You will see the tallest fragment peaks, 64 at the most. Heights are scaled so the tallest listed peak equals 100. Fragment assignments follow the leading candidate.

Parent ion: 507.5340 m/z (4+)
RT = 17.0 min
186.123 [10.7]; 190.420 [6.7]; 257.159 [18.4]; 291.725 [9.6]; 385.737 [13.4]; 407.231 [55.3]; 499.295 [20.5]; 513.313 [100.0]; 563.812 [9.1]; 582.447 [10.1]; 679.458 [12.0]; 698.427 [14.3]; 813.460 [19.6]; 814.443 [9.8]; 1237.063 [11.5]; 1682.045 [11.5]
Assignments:
513.313  y4
257.159  y4(2+)
698.427  y6
813.460  y7
407.231  y7(2+)
499.295  y9(2+)
563.812  y10(2+)
385.737  b6(2+)
186.123  internal GK
Proposed sequence: KRLVLC(+57.02)MELAN(+0.98)GKPQIR
Probability: 90%
Calculated mass: 2026.1180 Da
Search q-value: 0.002
Species: Mus musculus

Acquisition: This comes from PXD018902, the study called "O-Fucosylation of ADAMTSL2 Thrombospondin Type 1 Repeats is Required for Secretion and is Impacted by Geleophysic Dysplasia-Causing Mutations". Organism: Mus musculus. Protein digestion was performed with trypsin. Spectra from Q Exactive, fragmentation method HCD.